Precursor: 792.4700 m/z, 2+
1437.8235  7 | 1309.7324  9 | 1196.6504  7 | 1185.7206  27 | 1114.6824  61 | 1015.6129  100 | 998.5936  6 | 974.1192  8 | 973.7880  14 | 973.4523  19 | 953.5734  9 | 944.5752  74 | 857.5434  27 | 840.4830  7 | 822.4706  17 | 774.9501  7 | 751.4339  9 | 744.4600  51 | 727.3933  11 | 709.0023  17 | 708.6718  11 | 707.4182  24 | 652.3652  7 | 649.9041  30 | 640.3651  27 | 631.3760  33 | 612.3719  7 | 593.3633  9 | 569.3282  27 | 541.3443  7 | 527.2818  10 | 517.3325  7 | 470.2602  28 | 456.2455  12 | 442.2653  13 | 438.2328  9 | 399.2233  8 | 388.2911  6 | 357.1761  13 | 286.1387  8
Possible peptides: {"GIDLAVASIINELKK": "99%"}
Elemental formula: C71H126N18O22
Mass error: -2.5 ppm
Share of listed intensity explained: 83%
Cleavages seen: 13 of 14
Residues whose order the peaks leave open: G1-I2
Fragment assignments: 286.1387 (b_3), 357.1761 (internal INE), 388.2911 (y_3), 399.2233 (b_4), 442.2653 (a_5), 470.2602 (b_5), 517.3325 (y_4), 569.3282 (b_6), 593.3633 (y_11²⁺), 612.3719 (a_7), 631.3760 (y_5), 640.3651 (b_7), 649.9041 (y_12²⁺), 707.4182 (y_13²⁺), 727.3933 (b_8), 744.4600 (y_6), 822.4706 (b_9-H2O), 840.4830 (b_9), 857.5434 (y_7), 944.5752 (y_8), 953.5734 (b_10), 998.5936 (y_9-NH3), 1015.6129 (y_9), 1114.6824 (y_10), 1185.7206 (y_11), 1196.6504 (b_12), 1309.7324 (b_13), 1437.8235 (b_14)

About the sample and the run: The study develops a proteomic stable isotope probing method that identifies and quantifies 15N incorporation into thousands of proteins from microbial community samples. It was validated with acid mine drainage biofilm standards of known 15N enrichment and then used to follow 15N flow from established into regrowing biofilms over time. These runs are repeat injections of one dynamic SIP sample at the first time point. Sample details: organism: acid mine drainage microbial community; material: biofilm; time: time point 0; setting: laboratory bioreactor, 40 °C, aerobic. Peptides were produced with trypsin as the protease. MS2 spectra: CID, acquired on LTQ Orbitrap Velos.